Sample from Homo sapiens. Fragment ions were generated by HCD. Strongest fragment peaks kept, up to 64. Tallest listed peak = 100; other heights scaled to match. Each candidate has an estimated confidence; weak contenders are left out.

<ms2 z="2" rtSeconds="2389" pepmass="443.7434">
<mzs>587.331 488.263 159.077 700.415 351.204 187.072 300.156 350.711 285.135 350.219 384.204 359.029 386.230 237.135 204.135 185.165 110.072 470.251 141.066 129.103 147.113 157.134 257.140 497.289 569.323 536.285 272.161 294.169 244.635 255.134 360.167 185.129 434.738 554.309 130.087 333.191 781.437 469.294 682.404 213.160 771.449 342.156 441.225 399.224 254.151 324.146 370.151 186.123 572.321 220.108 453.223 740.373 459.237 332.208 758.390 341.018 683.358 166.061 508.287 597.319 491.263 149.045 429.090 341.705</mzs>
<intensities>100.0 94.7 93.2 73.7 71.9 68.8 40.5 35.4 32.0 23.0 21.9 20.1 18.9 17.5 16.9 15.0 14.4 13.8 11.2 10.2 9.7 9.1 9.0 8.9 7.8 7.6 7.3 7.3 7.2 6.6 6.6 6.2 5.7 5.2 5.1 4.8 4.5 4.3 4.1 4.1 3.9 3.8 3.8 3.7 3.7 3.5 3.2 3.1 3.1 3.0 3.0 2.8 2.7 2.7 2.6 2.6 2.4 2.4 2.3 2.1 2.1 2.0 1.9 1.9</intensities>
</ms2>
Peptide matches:
1. DALVHFGK 0.99
Modifications: none; Molecular formula: C41H63N11O11; Calculated monoisotopic mass: 885.4709 Da; Error: +1.6 ppm; Species: Homo sapiens; Precursor neutral mass: 885.472 Da; Residues whose order the peaks leave open: none
Explained peaks: 147.113 [y1]; 204.135 [y2]; 351.204 [y3]; 488.263 [y4]; 244.635 [y4²⁺]; 587.331 [y5]; 294.169 [y5²⁺]; 700.415 [y6]; 350.711 [y6²⁺]; 771.449 [y7]; 386.230 [y7²⁺]; 187.072 [b2]; 300.156 [b3]; 399.224 [b4]; 536.285 [b5]; 683.358 [b6]; 740.373 [b7]; 129.103 [y1-H2O]; 130.087 [y1-NH3]; 186.123 [y2-H2O]; 333.191 [y3-H2O]; 470.251 [y4-H2O]; 159.077 [a2]; 272.161 [a3]; 508.287 [a5]; 434.738 [precursor-H2O²⁺]; 157.134 [internal AL-CO]; 185.129 [internal AL]; 185.165 [internal LV-CO]; 213.160 [internal LV]; 237.135 [internal VH]; 257.140 [internal HF-CO]; 285.135 [internal HF]; 342.156 [internal HFG]; 350.219 [internal LVH]; 384.204 [internal VHF]; 441.225 [internal VHFG]; 497.289 [internal LVHF]; 110.072 [imm(H)]